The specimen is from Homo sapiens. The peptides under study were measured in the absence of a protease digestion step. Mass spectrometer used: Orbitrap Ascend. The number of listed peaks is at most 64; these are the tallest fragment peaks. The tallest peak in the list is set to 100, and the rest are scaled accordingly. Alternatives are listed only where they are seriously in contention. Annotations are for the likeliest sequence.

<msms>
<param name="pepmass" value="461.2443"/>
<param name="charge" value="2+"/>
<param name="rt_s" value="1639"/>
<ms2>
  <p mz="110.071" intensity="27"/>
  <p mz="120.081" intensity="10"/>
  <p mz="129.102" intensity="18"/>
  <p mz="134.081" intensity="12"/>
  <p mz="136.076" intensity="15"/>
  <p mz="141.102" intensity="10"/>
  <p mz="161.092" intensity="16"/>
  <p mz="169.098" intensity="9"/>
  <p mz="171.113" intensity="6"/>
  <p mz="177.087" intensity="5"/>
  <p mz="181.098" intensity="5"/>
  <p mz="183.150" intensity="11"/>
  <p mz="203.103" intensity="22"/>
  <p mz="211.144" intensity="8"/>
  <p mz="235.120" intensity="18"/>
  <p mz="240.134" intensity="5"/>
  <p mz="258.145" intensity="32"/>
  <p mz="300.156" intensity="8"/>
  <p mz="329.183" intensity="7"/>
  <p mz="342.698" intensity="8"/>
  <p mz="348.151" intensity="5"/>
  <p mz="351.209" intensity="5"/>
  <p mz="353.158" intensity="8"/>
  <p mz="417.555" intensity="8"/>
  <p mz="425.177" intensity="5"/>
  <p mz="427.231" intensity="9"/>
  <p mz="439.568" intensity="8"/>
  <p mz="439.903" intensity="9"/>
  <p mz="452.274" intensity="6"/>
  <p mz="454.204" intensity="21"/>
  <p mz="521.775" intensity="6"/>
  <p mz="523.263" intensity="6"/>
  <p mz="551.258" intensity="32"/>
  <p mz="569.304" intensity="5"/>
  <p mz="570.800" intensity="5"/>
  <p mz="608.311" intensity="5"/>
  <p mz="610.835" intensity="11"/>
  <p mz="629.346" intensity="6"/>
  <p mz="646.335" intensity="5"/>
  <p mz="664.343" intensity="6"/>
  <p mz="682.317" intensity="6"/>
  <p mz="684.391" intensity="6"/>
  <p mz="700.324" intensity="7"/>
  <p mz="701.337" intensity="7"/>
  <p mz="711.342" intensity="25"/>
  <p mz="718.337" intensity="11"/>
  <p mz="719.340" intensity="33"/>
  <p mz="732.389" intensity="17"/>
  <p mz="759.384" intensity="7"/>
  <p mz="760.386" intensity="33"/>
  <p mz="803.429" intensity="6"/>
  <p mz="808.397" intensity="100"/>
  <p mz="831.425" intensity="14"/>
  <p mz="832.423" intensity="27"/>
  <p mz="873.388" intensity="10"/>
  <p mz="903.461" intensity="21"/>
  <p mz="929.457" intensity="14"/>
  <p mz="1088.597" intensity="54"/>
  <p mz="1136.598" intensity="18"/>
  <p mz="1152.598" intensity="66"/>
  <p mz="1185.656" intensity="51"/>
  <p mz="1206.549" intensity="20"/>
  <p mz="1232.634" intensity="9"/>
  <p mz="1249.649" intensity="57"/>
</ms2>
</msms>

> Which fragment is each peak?
161.092 [y2], 258.145 [y3], 329.183 [y4], 523.263 [y6], 711.342 [y8], 808.397 [y9], 211.144 [b2], 664.343 [b7], 240.134 [y3-H2O], 646.335 [b7-H2O], 183.150 [a2], 353.158 [int(SGHA)], 551.258 [int(PTSGHA)], 110.071 [immonium H]

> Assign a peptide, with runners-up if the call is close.
LPTSGHAPAA (firm)

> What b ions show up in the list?
b2 and b7.

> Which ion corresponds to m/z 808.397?
The signal at m/z 808.397 is annotated y9: the last 9 residues (PTSGHAPAA), charge 1+.

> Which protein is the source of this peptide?
ETS translocation variant 5 (ETV5, P41161), residues 157 to 166.

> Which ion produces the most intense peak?
The peak at m/z 808.397 belongs to y9, i.e. the last 9 residues (PTSGHAPAA), charge 1+.